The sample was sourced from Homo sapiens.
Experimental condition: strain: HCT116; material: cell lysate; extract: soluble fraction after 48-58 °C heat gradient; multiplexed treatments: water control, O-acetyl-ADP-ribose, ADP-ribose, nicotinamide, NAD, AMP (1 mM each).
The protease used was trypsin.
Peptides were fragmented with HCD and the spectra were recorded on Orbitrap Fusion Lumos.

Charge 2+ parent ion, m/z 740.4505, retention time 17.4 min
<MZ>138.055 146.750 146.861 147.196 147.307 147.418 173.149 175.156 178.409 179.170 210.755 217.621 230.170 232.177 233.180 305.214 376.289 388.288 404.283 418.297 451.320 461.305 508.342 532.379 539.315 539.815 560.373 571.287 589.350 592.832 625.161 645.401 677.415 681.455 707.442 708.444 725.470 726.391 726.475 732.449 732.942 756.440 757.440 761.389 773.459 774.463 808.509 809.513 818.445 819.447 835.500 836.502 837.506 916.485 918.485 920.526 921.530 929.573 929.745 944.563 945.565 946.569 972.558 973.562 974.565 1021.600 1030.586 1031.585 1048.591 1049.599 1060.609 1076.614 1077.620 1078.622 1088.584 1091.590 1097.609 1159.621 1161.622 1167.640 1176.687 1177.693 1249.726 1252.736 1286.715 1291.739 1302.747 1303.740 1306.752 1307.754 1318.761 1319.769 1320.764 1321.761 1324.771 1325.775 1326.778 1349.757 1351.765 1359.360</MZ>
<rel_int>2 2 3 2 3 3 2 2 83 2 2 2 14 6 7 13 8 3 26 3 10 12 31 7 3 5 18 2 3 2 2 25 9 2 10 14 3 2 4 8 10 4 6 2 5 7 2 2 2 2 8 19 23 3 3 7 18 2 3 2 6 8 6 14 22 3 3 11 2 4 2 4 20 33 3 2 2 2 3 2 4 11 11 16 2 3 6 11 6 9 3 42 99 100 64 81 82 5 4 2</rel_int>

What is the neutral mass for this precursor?
In daltons, 1478.886, from (m/z − 1.00728) × 2.

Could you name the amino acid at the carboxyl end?
Lysine, symbol K.

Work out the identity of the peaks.
y_1+ +K[TMTpro] at 451.320, y_2+ +G at 508.342, y_3+ +H at 645.401, y_4+ +Q at 773.459, y_5+ +F at 920.526, y_7+ +GV at 1076.614, b_1+ +[TMTpro]-V at 404.283, b_2+ +G at 461.305, b_3+ +V at 560.373, b_4+ +F at 707.442, b_5+ +Q at 835.500, b_6+ +H at 972.558, y_4-NH3+ at 756.440, a_1+ at 376.289, a_3+ at 532.379, a_6+ at 944.563, intact tag at 305.214

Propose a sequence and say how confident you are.
[TMTpro]-VGVFQHGK[TMTpro]
Posterior probability: 0.99
Alternative assignments: none

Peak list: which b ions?
b1, b2, b3, b4, b5 and b6.

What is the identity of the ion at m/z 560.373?
That's b_3+ at m/z 560.373, in other words the first 3 residues (VGV), charge 1+.

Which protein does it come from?
Heat shock-related 70 kDa protein 2 (HSPA2, P54652), residues 19 to 26; the same sequence is also encoded elsewhere (other genes: 3).